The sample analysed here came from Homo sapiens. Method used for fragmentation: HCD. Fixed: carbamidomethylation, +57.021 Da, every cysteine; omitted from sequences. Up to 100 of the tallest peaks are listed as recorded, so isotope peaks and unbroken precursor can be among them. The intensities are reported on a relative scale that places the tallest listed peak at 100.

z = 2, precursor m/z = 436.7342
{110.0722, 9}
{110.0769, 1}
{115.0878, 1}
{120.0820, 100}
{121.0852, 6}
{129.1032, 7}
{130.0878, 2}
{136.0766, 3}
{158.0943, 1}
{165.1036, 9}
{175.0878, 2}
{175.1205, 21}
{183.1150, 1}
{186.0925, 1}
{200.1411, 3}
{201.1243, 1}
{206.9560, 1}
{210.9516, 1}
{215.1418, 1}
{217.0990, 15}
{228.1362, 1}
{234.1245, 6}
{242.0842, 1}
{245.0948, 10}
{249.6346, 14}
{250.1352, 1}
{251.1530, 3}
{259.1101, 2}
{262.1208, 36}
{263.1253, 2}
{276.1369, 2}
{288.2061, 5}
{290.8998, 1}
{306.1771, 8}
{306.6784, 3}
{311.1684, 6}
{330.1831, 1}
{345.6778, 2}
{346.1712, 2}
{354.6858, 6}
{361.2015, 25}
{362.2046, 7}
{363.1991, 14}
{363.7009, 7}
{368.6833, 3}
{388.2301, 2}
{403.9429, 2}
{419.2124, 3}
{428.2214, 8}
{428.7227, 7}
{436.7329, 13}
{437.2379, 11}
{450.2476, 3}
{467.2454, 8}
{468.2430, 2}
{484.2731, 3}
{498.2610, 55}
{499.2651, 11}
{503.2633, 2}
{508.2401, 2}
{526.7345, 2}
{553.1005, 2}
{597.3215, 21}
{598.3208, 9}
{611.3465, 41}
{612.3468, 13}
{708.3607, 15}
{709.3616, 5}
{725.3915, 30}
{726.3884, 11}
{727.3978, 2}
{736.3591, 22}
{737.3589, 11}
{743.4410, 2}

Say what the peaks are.
y1 +R	175.12
y2 +W	361.20
y3 +H	498.26
y4 +L	611.35
y4 2+	306.18
y5 +N	725.39
y5 2+	363.20
b2 +FN	262.12
y1-NH3	158.09
y5-NH3	708.36
y5-NH3 2+	354.69
b2-NH3	245.09
a2	234.12
parent-NH3 2+	428.22
parent 2+	436.73
internal NL-CO	200.14
internal NL	228.14
internal LH	251.15
Imm-H	110.07
Imm-F	120.08
Imm-F isotope	121.09
b2 isotope	263.13
y4 2+ isotope	306.68
y2 isotope	362.20
y5 2+ isotope	363.70
parent-NH3 2+ isotope	428.72
parent 2+ isotope	437.24
y3 isotope	499.27
y4 isotope	612.35
y5-NH3 isotope	709.36
y5 isotope	726.39
y5 2nd isotope	727.40

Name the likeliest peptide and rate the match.
FNLHWR
Match probability: 0.98

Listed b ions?
b2.

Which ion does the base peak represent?
The ion Imm-F accounts for m/z 120.0820: the immonium ion of phenylalanine.

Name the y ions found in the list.
y1, y2, y3, y4 and y5.